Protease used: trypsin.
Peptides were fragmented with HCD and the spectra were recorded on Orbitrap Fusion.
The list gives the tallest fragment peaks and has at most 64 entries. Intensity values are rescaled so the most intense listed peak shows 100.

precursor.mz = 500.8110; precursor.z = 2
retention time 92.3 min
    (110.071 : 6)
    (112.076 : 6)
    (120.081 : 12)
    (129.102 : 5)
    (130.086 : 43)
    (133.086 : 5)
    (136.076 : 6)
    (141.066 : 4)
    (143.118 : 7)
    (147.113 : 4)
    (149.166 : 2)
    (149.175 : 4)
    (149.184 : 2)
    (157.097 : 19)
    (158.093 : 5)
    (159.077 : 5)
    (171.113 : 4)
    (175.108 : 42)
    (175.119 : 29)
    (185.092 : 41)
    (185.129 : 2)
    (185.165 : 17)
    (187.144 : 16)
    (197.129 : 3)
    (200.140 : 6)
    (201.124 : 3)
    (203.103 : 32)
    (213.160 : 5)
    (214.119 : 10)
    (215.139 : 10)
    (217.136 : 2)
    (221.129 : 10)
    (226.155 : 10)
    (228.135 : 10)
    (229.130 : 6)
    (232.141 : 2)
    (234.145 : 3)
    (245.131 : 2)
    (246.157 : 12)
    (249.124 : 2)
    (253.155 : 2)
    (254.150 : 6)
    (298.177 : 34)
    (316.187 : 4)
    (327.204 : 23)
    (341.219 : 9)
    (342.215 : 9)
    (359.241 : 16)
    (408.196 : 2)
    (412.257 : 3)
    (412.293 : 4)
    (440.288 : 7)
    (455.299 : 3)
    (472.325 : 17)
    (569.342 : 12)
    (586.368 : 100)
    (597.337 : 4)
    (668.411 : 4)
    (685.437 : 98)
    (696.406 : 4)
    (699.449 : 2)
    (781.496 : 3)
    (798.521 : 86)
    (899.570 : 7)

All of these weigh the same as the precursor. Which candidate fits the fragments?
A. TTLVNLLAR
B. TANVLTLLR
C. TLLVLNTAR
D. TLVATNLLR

TTLVNLLAR, option A.

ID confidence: 0.99
What each peak is:
586.37 → y5
685.44 → y6
798.52 → y7
175.11 → a2
185.09 → b2-H2O
298.18 → b3-H2O
203.10 → b2
175.12 → y1
327.20 → int. LVN
472.33 → y4
185.17 → int. LV-CO
359.24 → y3
187.14 → int. TL-CO
246.16 → y2
569.34 → y5-NH3
214.12 → int. VN
215.14 → int. TL
228.14 → int. NL
342.22 → y3-NH3
341.22 → int. NLL
440.29 → int. LVNL
899.57 → y8
200.14 → int. NL-CO
229.13 → y2-NH3
213.16 → int. LV
158.09 → y1-NH3
316.19 → b3
668.41 → y6-NH3
412.26 → int. NLLA
455.30 → y4-NH3
781.50 → y7-NH3
197.13 → int. TL-H2O
185.13 → int. LA